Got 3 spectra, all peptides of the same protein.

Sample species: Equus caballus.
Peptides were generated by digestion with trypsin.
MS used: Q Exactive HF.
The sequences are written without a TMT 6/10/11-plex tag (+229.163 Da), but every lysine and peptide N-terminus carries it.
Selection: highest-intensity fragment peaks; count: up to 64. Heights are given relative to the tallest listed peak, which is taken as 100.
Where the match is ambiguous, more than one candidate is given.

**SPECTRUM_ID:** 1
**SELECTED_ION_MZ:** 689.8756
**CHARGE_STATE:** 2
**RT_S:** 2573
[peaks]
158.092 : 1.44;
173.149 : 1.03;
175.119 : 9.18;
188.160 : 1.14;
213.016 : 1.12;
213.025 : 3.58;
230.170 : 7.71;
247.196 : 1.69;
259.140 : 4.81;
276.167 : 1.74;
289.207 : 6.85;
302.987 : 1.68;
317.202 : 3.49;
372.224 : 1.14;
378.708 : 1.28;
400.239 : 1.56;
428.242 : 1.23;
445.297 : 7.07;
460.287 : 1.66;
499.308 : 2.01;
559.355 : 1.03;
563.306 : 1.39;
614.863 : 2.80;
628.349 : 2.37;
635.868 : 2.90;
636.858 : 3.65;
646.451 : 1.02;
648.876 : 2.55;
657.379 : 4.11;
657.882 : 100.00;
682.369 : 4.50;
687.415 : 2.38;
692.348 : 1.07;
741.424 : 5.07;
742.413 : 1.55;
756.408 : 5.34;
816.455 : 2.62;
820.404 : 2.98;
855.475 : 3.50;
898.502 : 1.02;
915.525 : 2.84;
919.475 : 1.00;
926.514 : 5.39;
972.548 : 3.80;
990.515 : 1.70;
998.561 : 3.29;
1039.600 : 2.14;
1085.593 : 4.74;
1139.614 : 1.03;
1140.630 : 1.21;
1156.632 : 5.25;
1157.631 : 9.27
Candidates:
1. SM[+15.9949]VEQVAITR	99%
Assigned peaks:
| m/z | ion |
|---|---|
| 158.092 | y1-NH3 |
| 175.119 | y1 |
| 230.170 | intact tag |
| 259.140 | y2-NH3 |
| 276.167 | y2 |
| 289.207 | a1 |
| 317.202 | b1 |
| 372.224 | y3-NH3 |
| 400.239 | b2-CH4SO |
| 460.287 | y4 |
| 499.308 | b3-CH4SO |
| 559.355 | y5 |
| 563.306 | b3 |
| 628.349 | b4-CH4SO |
| 657.882 | precursor-CH4SO²⁺ |
| 687.415 | y6 |
| 692.348 | b4 |
| 756.408 | b5-CH4SO |
| 816.455 | y7 |
| 820.404 | b5 |
| 855.475 | b6-CH4SO |
| 898.502 | y8-NH3 |
| 915.525 | y8 |
| 919.475 | b6 |
| 926.514 | b7-CH4SO |
| 990.515 | b7 |
| 998.561 | y9-CH4SO |
| 1039.600 | b8-CH4SO |
| 1085.593 | b8-H2O |

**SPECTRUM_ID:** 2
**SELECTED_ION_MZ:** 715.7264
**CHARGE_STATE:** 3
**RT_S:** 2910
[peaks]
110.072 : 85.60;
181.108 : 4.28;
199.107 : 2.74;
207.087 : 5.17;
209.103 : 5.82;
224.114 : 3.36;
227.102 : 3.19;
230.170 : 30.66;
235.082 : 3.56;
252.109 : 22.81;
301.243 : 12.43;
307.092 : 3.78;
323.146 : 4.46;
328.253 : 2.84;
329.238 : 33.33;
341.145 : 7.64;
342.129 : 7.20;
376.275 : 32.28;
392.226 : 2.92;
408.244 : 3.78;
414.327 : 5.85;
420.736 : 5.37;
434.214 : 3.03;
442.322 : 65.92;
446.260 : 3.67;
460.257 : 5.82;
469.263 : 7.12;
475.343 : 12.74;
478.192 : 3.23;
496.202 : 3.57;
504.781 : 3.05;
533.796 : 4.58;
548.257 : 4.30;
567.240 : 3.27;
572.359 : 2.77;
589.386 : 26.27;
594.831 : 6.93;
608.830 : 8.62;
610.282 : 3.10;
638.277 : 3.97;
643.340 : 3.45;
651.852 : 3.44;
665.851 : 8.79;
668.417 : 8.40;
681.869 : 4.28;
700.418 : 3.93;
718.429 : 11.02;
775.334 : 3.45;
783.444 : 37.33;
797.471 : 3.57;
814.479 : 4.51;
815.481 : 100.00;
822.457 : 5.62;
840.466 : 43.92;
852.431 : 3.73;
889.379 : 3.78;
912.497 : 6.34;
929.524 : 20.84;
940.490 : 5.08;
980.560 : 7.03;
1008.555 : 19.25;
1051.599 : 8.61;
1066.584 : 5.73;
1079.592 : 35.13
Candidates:
1. VIPEDGPAAHNPENVK	99%
Assigned peaks:
| m/z | ion |
|---|---|
| 110.072 | immonium H |
| 181.108 | int. AH-CO |
| 199.107 | int. PE-CO |
| 209.103 | int. AH |
| 224.114 | int. HN-CO |
| 227.102 | int. PE |
| 230.170 | intact tag |
| 252.109 | int. HN |
| 301.243 | a1 |
| 323.146 | int. AHN |
| 329.238 | b1 |
| 341.145 | int. NPE |
| 342.129 | int. PED |
| 376.275 | y1 |
| 408.244 | y5²⁺ |
| 414.327 | a2 |
| 442.322 | b2 |
| 475.343 | y2 |
| 496.202 | int. PEDGP |
| 533.796 | y7²⁺ |
| 567.240 | int. PEDGPA |
| 572.359 | y3-NH3 |
| 589.386 | y3 |
| 608.830 | b10²⁺ |
| 665.851 | b11²⁺ |
| 668.417 | b4 |
| 681.869 | y11²⁺ |
| 700.418 | y4-H2O |
| 718.429 | y4 |
| 783.444 | b5 |
| 797.471 | y5-H2O |
| 815.481 | y5 |
| 822.457 | b6-H2O |
| 840.466 | b6 |
| 852.431 | y14²⁺ |
| 912.497 | y6-NH3 |
| 929.524 | y6 |
| 980.560 | a8 |
| 1008.555 | b8 |
| 1051.599 | a9 |
| 1066.584 | y7 |
| 1079.592 | b9 |

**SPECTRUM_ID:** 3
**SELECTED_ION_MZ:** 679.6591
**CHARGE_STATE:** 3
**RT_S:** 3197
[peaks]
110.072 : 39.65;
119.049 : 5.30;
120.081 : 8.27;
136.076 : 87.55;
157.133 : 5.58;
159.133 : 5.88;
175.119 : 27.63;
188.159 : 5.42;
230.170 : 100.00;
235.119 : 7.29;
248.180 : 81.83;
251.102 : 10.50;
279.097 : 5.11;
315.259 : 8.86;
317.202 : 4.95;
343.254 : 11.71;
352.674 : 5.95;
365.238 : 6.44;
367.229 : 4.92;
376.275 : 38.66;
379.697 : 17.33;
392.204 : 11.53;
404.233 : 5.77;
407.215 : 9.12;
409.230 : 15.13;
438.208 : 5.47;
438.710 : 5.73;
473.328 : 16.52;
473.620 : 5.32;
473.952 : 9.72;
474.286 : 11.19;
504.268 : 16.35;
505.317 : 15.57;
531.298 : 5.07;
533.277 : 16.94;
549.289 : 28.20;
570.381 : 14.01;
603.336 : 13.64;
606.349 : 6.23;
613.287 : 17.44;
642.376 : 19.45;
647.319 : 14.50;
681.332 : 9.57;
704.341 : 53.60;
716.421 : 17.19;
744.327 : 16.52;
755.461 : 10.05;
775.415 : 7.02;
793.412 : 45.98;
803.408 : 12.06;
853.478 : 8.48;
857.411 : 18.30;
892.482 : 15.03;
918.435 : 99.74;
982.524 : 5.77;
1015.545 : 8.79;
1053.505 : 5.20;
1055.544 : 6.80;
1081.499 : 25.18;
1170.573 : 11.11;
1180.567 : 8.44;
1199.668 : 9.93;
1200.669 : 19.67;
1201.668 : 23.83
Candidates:
1. SSENGVDYVIMGM[+15.9949]PHR	98%
Assigned peaks:
| m/z | ion |
|---|---|
| 110.072 | immonium H |
| 136.076 | immonium Y |
| 175.119 | y1 |
| 230.170 | intact tag |
| 317.202 | b1 |
| 392.204 | y3-NH3 |
| 404.233 | b2 |
| 409.230 | y3 |
| 533.277 | b3 |
| 549.289 | y5-CH4SO |
| 613.287 | y5 |
| 647.319 | b4 |
| 704.341 | b5 |
| 744.327 | y6 |
| 775.415 | a6 |
| 793.412 | y7-CH4SO |
| 803.408 | b6 |
| 857.411 | y7 |
| 892.482 | y8-CH4SO |
| 918.435 | b7 |
| 1053.505 | a8 |
| 1055.544 | y9-CH4SO |
| 1081.499 | b8 |
| 1170.573 | y10-CH4SO |
| 1180.567 | b9 |

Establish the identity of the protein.
2-oxoglutarate dehydrogenase complex component E1 (OGDH, F6WSE2).

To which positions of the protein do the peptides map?
SSENGVDYVIMGMPHR (326-341), VIPEDGPAAHNPENVK (913-928), SMVEQVAITR (949-958).

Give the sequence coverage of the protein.
Sequence coverage: 42/1052 residues, 4%.